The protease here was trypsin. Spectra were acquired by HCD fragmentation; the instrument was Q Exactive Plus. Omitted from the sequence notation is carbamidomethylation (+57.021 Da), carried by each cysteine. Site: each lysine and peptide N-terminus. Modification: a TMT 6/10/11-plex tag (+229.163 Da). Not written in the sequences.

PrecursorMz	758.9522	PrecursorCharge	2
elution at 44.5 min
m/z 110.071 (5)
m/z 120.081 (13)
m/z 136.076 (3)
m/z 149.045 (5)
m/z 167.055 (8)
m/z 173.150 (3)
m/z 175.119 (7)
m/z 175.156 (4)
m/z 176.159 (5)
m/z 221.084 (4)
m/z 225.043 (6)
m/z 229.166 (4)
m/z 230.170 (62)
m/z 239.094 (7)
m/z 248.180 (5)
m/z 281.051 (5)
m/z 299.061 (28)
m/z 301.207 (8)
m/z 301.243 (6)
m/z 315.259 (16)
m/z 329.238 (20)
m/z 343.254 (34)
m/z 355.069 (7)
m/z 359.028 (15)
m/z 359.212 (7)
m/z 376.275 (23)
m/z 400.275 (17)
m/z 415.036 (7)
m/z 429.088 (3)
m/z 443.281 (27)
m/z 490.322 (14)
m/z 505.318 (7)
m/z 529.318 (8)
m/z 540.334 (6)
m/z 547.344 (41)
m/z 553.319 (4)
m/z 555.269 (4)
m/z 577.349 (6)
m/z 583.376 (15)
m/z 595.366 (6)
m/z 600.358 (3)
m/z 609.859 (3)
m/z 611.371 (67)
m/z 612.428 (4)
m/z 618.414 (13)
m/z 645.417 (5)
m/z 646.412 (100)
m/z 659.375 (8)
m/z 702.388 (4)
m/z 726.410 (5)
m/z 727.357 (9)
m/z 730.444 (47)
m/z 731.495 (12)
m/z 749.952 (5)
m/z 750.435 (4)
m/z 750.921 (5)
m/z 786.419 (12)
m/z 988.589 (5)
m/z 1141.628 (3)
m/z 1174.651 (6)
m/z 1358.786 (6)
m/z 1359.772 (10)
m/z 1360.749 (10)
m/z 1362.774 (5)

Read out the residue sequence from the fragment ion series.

The precursor at m/z 758.9522, charge 2+, has a neutral mass of 1515.890 Da.

y series | from C-terminus | start H2O + H+ (19.018):
y1 376.275: +357.257 = K(+229.16)
y2 505.318: +129.043 = E
y? 988.589: +483.271 = a stretch of undetermined residues
y? 1174.651: +186.062 = a gap, perhaps W, or A + D, or E + G
Subtract the last y ion from the whole peptide (MH+): 342.25 = L/I with the terminal +229.16

Starting from a proton (1.007), the b series reads from the N-terminus:
b1 343.254: +342.247 = L/I with the terminal +229.16
b2 400.275: +57.021 = G
b3 529.318: +129.043 = E
b4 600.358: +71.040 = A
b? 786.419: +186.061 = a gap, perhaps W, or A + D, or E + G
b? 1141.628: +355.209 = a stretch of undetermined residues
The gap from the last b ion to the whole peptide (MH+, less water) is 357.26, which corresponds to K(+229.16)

Joining the ladders at b 786.419 and y 505.318: 226.17 = a mass that would fit L/I + L/I

Result: LGEA[186.061 Da][226.17 Da]EK, incomplete where a mass is shown. L is written for L/I.

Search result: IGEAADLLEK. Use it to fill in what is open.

186.061 Da is AD, whose residues add up to 186.064.
226.17 Da is LL, whose residues add up to 226.168.
Its calculated mass is 1515.891 Da, and the precursor gives 1515.890.

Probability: 99%
Annotation: 230.170 = cleaved tag; 315.259 = a1; 343.254 = b1; 376.275 = y1; 400.275 = b2; 505.318 = y2; 529.318 = b3; 600.358 = b4; 749.952 = prec-H2O²⁺; 750.435 = prec-NH3²⁺; 786.419 = b6; 988.589 = y7; 1141.628 = b9; 1174.651 = y9